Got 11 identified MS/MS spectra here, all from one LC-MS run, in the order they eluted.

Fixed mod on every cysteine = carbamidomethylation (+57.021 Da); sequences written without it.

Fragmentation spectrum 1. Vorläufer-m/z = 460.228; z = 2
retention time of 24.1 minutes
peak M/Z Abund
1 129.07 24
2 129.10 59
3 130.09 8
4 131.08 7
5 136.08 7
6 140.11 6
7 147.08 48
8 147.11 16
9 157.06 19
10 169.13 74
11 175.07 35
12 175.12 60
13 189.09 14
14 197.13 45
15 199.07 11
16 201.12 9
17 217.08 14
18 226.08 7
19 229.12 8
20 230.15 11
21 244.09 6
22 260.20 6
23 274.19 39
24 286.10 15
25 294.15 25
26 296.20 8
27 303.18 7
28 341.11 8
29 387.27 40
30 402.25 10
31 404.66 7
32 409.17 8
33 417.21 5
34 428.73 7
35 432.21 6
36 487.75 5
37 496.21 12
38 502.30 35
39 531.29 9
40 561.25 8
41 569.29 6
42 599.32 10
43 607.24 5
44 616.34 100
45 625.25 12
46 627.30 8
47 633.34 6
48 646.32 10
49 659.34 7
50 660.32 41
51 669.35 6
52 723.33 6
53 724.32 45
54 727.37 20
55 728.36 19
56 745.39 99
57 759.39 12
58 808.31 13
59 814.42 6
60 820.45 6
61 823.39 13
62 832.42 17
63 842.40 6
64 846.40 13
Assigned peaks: 175.12 is y1 | 274.19 is y2 | 387.27 is y3 | 502.30 is y4 | 616.34 is y5 | 745.39 is y6 | 832.42 is y7 | 175.07 is b2 | 599.32 is y5-NH3 | 727.37 is y6-H2O | 728.36 is y6-NH3 | 157.06 is b2-H2O | 286.10 is b3-H2O | 147.08 is a2 | 189.09 is internal SE-CO | 199.07 is internal SE-H2O | 201.12 is internal DL-CO | 217.08 is internal SE | 226.08 is internal EN-H2O | 229.12 is internal DL | 244.09 is internal EN
Best candidate: SSENDLVR
Conf.: 0.99
Intensity explained: 51%
Neutral mass: 918.441 Da

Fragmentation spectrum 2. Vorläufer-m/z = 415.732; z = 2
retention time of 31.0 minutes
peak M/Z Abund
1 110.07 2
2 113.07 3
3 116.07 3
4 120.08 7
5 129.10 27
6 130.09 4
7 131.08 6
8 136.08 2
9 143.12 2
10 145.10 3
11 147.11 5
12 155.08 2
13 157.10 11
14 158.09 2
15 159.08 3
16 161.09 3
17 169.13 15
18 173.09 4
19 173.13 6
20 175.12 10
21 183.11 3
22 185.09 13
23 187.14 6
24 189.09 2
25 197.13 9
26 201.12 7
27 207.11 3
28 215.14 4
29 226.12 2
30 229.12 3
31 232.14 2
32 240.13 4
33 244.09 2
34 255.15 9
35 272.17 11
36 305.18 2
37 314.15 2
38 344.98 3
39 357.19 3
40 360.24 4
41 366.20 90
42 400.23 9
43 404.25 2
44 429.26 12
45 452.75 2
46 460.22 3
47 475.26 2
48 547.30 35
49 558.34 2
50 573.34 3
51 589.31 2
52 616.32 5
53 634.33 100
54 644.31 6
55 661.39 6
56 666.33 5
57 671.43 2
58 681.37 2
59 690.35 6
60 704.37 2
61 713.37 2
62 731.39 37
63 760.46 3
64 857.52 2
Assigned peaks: 175.12 is y1 | 272.17 is y2 | 400.23 is y3 | 547.30 is y4 | 634.33 is y5 | 731.39 is y6 | 366.20 is y6²⁺ | 197.13 is b2 | 158.09 is y1-NH3 | 255.15 is y2-NH3 | 616.32 is y5-H2O | 357.19 is y6-H2O²⁺ | 169.13 is a2 | 157.10 is internal PS-CO | 185.09 is internal PS | 226.12 is internal QP | 460.22 is internal PSFQ | 120.08 is F immonium
Best candidate: VPSFQPR
Conf.: 0.99
Intensity explained: 67%
Neutral mass: 829.449 Da

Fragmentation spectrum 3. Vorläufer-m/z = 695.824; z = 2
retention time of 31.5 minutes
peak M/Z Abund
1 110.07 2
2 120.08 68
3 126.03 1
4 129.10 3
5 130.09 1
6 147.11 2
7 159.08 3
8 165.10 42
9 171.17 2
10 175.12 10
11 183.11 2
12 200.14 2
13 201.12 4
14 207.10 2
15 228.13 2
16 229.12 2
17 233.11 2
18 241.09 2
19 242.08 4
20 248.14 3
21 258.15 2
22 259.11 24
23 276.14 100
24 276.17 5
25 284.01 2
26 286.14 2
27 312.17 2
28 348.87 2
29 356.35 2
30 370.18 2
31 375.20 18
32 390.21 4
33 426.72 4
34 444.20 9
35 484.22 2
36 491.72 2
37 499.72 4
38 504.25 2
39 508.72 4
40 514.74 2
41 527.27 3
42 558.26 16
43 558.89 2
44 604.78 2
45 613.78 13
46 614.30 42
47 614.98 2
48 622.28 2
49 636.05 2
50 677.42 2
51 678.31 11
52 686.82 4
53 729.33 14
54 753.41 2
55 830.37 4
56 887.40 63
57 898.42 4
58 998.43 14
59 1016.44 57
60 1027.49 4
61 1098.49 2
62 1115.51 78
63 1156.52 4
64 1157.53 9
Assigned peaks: 175.12 is y1 | 276.17 is y2 | 390.21 is y3 | 527.27 is y4 | 614.30 is y5 | 729.33 is y6 | 830.37 is y7 | 887.40 is y8 | 444.20 is y8²⁺ | 1016.44 is y9 | 508.72 is y9²⁺ | 1115.51 is y10 | 558.26 is y10²⁺ | 622.28 is y11²⁺ | 276.14 is b2 | 375.20 is b3 | 504.25 is b4 | 998.43 is y9-H2O | 499.72 is y9-H2O²⁺ | 1098.49 is y10-NH3 | 613.78 is y11-NH3²⁺ | 259.11 is b2-NH3 | 248.14 is a2 | 686.82 is precursor-H2O²⁺ | 159.08 is internal GT | 200.14 is internal QV-CO | 201.12 is internal VQ[Deamidated]-CO | 228.13 is internal QV | 229.12 is internal VQ[Deamidated] | 286.14 is internal VQ[Deamidated]G | 110.07 is H immonium | 120.08 is F immonium
Best candidate: FQVQ[Deamidated]GTDSHNTR
Conf.: 0.99
Intensity explained: 82%
Neutral mass: 1389.633 Da

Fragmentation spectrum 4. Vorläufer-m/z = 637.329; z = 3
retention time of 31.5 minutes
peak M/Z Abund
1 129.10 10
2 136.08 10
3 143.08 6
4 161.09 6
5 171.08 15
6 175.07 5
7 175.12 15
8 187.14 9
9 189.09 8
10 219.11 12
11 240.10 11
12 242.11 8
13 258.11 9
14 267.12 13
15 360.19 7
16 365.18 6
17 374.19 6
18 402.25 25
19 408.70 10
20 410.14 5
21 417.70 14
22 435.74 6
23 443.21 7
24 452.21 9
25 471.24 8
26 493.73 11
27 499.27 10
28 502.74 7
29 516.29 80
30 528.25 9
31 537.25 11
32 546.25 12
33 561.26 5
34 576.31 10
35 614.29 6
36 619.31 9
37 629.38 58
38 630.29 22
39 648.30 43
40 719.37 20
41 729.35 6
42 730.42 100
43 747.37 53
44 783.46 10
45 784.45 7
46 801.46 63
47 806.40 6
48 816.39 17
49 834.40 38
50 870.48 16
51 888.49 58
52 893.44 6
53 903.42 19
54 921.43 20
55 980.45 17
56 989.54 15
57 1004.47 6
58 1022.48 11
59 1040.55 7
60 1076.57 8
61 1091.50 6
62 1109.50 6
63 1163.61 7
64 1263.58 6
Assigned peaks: 175.12 is y1 | 402.25 is y4 | 516.29 is y5 | 629.38 is y6 | 730.42 is y7 | 801.46 is y8 | 888.49 is y9 | 989.54 is y10 | 1076.57 is y11 | 1163.61 is y12 | 561.26 is b5 | 648.30 is b6 | 747.37 is b7 | 374.19 is b7²⁺ | 834.40 is b8 | 417.70 is b8²⁺ | 921.43 is b9 | 1022.48 is b10 | 1109.50 is b11 | 499.27 is y5-NH3 | 783.46 is y8-H2O | 870.48 is y9-H2O | 435.74 is y9-H2O²⁺ | 630.29 is b6-H2O | 729.35 is b7-H2O | 365.18 is b7-H2O²⁺ | 816.39 is b8-H2O | 408.70 is b8-H2O²⁺ | 903.42 is b9-H2O | 452.21 is b9-H2O²⁺ | 1004.47 is b10-H2O | 502.74 is b10-H2O²⁺ | 1091.50 is b11-H2O | 546.25 is b11-H2O²⁺ | 1263.58 is b13-H2O | 719.37 is a7 | 806.40 is a8 | 893.44 is a9 | 161.09 is internal TS-CO | 171.08 is internal TS-H2O | 175.07 is internal SS | 189.09 is internal TS
Best candidate: [Acetyl]-SRTSSSVSSTSATINGGLR
Conf.: 0.99
Intensity explained: 81%
Neutral mass: 1908.965 Da

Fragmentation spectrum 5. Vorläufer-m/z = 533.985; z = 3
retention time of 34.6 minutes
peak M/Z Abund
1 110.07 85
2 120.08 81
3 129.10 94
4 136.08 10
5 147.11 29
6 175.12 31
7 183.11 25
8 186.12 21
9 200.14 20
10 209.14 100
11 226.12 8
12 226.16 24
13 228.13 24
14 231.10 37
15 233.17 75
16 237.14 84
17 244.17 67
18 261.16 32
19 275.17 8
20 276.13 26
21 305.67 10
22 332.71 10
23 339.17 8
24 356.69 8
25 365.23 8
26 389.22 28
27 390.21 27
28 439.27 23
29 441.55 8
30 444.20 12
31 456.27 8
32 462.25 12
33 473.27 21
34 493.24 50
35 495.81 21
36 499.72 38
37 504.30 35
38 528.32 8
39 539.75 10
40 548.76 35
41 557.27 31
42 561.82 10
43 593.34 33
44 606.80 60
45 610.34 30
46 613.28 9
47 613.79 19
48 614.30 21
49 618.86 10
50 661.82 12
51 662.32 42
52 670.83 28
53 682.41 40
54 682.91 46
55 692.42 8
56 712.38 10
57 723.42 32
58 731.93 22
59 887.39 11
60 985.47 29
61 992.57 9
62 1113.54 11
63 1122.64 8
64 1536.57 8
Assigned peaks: 147.11 is y1 | 244.17 is y2 | 473.27 is y4 | 610.34 is y5 | 305.67 is y5²⁺ | 723.42 is y6 | 504.30 is y9²⁺ | 1122.64 is y10 | 561.82 is y10²⁺ | 682.41 is y12²⁺ | 731.93 is y13²⁺ | 237.14 is b2 | 365.23 is b3 | 593.34 is b5 | 692.42 is b6 | 439.27 is b8²⁺ | 495.81 is b9²⁺ | 129.10 is y1-H2O | 226.16 is y2-H2O | 228.13 is y4-H2O²⁺ | 209.14 is a2 | 528.32 is precursor-NH3³⁺ | 110.07 is H immonium | 682.91 is y12²⁺+i
Best candidate: HVKLDVGKLHTQPK
Conf.: 0.99
Intensity explained: 48%
Neutral mass: 1598.933 Da

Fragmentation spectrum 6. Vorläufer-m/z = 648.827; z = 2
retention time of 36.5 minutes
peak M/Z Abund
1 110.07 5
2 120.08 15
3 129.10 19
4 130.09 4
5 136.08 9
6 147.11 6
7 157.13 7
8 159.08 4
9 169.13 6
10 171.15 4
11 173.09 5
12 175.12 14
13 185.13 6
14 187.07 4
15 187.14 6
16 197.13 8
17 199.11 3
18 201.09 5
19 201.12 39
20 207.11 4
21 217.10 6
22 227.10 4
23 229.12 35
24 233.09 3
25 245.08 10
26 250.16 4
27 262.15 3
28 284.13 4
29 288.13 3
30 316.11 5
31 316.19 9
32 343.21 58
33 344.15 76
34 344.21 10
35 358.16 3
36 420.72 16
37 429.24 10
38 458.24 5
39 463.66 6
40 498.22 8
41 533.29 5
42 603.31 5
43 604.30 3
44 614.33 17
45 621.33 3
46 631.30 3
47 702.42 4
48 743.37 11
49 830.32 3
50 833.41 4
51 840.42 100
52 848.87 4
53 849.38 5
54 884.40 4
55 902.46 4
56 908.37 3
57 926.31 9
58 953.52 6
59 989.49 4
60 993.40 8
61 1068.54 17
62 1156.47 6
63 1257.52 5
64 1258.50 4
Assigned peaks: 175.12 is y1 | 343.21 is y3 | 458.24 is y4 | 614.33 is y6 | 743.37 is y7 | 840.42 is y8 | 420.72 is y8²⁺ | 953.52 is y9 | 1068.54 is y10 | 229.12 is b2 | 344.15 is b3 | 201.12 is a2 | 159.08 is internal EG-CO | 187.07 is internal EG | 199.11 is internal PE-CO | 227.10 is internal PE | 245.08 is internal ED | 284.13 is internal PEG | 498.22 is internal PEGVD
Best candidate: VEDLPEGVDPAR
Conf.: 0.99
Intensity explained: 62%
Neutral mass: 1295.639 Da

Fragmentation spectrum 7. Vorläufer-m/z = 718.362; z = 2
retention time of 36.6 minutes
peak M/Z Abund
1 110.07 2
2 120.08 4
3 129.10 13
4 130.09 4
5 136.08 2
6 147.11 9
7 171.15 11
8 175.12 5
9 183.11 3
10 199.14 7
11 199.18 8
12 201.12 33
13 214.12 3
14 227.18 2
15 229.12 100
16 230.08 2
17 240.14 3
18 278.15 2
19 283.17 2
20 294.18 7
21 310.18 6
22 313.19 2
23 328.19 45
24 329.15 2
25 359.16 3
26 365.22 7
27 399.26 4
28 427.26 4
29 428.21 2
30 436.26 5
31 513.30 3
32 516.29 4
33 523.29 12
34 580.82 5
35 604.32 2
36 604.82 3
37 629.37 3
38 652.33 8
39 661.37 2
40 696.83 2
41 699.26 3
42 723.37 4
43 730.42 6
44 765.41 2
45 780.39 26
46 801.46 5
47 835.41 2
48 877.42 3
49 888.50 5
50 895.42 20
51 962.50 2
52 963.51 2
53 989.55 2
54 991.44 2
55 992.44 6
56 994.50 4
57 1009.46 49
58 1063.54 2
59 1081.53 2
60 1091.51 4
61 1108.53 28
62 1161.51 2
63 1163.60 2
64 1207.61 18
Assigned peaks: 147.11 is y1 | 294.18 is y2 | 365.22 is y3 | 436.26 is y4 | 523.29 is y5 | 652.33 is y6 | 723.37 is y7 | 780.39 is y8 | 895.42 is y9 | 1009.46 is y10 | 1108.53 is y11 | 1207.61 is y12 | 229.12 is b2 | 328.19 is b3 | 427.26 is b4 | 129.10 is y1-H2O | 130.09 is y1-NH3 | 991.44 is y10-H2O | 992.44 is y10-NH3 | 1091.51 is y11-NH3 | 310.18 is b3-H2O | 201.12 is a2 | 399.26 is a4 | 171.15 is internal VV-CO | 199.14 is internal VV | 214.12 is internal VN | 230.08 is internal ND | 313.19 is internal VVN | 329.15 is internal VND | 359.16 is internal AESA | 428.21 is internal VVND | 120.08 is F immonium
Best candidate: VEVVNDGAESAAFK
Conf.: 0.99
Intensity explained: 82%
Neutral mass: 1434.709 Da

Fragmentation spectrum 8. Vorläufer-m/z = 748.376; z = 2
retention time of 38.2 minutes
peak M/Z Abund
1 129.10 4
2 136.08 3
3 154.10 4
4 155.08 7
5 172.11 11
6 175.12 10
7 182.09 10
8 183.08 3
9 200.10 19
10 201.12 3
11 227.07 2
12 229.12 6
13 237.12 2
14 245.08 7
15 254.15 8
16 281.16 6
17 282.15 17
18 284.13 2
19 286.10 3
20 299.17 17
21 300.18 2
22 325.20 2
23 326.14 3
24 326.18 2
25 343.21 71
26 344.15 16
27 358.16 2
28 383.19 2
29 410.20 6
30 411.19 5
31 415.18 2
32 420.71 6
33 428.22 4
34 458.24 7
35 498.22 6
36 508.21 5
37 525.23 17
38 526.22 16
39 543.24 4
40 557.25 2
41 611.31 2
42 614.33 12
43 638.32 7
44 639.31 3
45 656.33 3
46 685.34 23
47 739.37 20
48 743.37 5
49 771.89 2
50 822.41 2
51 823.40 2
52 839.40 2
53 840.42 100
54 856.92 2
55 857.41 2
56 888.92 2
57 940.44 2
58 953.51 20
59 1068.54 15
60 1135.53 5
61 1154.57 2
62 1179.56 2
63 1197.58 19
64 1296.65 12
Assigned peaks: 175.12 is y1 | 343.21 is y3 | 458.24 is y4 | 614.33 is y6 | 743.37 is y7 | 840.42 is y8 | 420.71 is y8²⁺ | 953.51 is y9 | 1068.54 is y10 | 1197.58 is y11 | 1296.65 is y12 | 200.10 is b2 | 299.17 is b3 | 428.22 is b4 | 543.24 is b5 | 656.33 is b6 | 325.20 is y3-H2O | 326.18 is y3-NH3 | 822.41 is y8-H2O | 823.40 is y8-NH3 | 1179.56 is y11-H2O | 182.09 is b2-H2O | 183.08 is b2-NH3 | 281.16 is b3-H2O | 282.15 is b3-NH3 | 410.20 is b4-H2O | 411.19 is b4-NH3 | 525.23 is b5-H2O | 526.22 is b5-NH3 | 638.32 is b6-H2O | 1135.53 is b11-H2O | 172.11 is a2 | 739.37 is precursor-H2O²⁺ | 201.12 is internal VE-CO | 227.07 is internal ED-H2O | 229.12 is internal VE | 245.08 is internal ED | 284.13 is internal PEG | 326.14 is internal VED-H2O | 344.15 is internal VED | 358.16 is internal EDL | 383.19 is internal PEGV | 415.18 is internal AVED | 498.22 is internal PEGVD
Best candidate: QAVEDLPEGVDPAR
Conf.: 0.99
Intensity explained: 86%
Neutral mass: 1494.737 Da

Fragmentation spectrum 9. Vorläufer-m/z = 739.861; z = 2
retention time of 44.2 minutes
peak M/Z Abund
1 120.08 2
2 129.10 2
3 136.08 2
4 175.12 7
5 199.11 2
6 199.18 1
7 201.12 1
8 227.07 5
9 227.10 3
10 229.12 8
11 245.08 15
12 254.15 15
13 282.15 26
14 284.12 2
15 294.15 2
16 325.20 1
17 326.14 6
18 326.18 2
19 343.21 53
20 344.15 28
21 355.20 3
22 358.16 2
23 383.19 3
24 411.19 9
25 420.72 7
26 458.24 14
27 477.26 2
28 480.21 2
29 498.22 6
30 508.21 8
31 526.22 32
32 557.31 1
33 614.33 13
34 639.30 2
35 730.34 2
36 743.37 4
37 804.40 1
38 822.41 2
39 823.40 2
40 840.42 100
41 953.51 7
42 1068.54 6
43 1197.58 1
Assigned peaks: 175.12 is y1 | 343.21 is y3 | 458.24 is y4 | 557.31 is y5 | 614.33 is y6 | 743.37 is y7 | 840.42 is y8 | 420.72 is y8²⁺ | 953.51 is y9 | 477.26 is y9²⁺ | 1068.54 is y10 | 1197.58 is y11 | 282.15 is b3 | 411.19 is b4 | 526.22 is b5 | 639.30 is b6 | 325.20 is y3-H2O | 326.18 is y3-NH3 | 822.41 is y8-H2O | 823.40 is y8-NH3 | 508.21 is b5-H2O | 254.15 is a3 | 383.19 is a4 | 498.22 is a5 | 199.11 is internal PE-CO | 201.12 is internal VE-CO | 227.07 is internal ED-H2O | 227.10 is internal PE | 229.12 is internal VE | 245.08 is internal ED | 284.12 is internal PEG | 326.14 is internal VED-H2O | 344.15 is internal VED | 358.16 is internal EDL
Best candidate: [Gln->pyro-Glu]-QAVEDLPEGVDPAR
Conf.: 0.99
Intensity explained: 96%
Neutral mass: 1477.707 Da

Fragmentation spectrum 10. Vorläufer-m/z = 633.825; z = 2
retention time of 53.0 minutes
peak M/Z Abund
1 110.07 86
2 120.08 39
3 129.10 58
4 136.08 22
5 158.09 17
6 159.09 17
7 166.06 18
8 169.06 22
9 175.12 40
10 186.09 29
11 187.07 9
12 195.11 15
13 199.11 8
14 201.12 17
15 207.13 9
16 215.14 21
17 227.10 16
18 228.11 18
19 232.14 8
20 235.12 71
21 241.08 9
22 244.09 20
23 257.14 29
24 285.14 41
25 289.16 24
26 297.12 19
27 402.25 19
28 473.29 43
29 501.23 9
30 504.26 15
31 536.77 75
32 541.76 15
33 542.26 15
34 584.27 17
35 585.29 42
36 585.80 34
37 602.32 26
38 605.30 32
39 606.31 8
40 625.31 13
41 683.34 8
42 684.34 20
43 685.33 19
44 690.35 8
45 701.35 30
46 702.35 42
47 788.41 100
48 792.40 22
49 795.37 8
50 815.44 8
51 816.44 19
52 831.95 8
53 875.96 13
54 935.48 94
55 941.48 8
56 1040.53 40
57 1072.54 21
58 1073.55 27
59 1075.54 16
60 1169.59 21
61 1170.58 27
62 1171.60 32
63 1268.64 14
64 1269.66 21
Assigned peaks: 175.12 is y1 | 232.14 is y2 | 289.16 is y3 | 402.25 is y4 | 473.29 is y5 | 602.32 is y6 | 788.41 is y7 | 935.48 is y8 | 1072.54 is y9 | 536.77 is y9²⁺ | 1169.59 is y10 | 195.11 is b2 | 158.09 is y1-NH3 | 625.31 is precursor-NH3²⁺ | 207.13 is internal PH-CO | 235.12 is internal PH | 257.14 is internal HF-CO | 285.14 is internal HF | 110.07 is H immonium | 120.08 is F immonium | 159.09 is W immonium | 1073.55 is y9+i
Best candidate: PPHFWEALGGR
Conf.: 0.99
Intensity explained: 50%
Neutral mass: 1265.635 Da

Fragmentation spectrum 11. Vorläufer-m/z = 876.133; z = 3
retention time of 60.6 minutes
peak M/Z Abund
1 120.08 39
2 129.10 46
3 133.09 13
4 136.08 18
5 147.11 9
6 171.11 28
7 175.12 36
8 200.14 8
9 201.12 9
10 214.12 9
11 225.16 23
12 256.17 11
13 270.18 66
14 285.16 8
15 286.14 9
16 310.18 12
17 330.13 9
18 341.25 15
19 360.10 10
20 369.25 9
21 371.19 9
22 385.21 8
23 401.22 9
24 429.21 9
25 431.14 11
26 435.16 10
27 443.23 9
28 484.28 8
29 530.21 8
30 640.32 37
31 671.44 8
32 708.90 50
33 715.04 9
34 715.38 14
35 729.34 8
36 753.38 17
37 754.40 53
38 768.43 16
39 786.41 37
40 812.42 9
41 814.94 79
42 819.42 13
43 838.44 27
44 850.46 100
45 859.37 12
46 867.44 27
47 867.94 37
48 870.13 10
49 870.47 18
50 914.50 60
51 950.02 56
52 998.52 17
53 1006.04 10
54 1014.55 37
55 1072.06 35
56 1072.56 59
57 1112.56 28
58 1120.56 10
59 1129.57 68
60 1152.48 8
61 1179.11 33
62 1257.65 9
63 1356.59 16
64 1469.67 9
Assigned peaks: 175.12 is y1 | 708.90 is y12²⁺ | 814.94 is y14²⁺ | 850.46 is y15²⁺ | 914.50 is y16²⁺ | 950.02 is y17²⁺ | 1014.55 is y18²⁺ | 1072.06 is y19²⁺ | 1129.57 is y20²⁺ | 1179.11 is y21²⁺ | 786.41 is y21³⁺ | 819.42 is y22³⁺ | 838.44 is y23³⁺ | 171.11 is b2 | 270.18 is b3 | 369.25 is b4 | 484.28 is b5 | 998.52 is b10 | 1006.04 is y18-NH3²⁺ | 1120.56 is y20-H2O²⁺ | 341.25 is a4 | 870.13 is precursor-H2O³⁺ | 200.14 is internal AK | 256.17 is internal GVV | 330.13 is internal VDD | 360.10 is internal DDE | 371.19 is internal GVVD | 870.47 is precursor-H2O³⁺+i | 1072.56 is y19²⁺+i
Best candidate: IGVVDDEAKAPDLMQIMEAVLGRR
Conf.: 0.99
Intensity explained: 62%
Neutral mass: 2625.377 Da

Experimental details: The sample was prepared from Homo sapiens. Fragmented using HCD.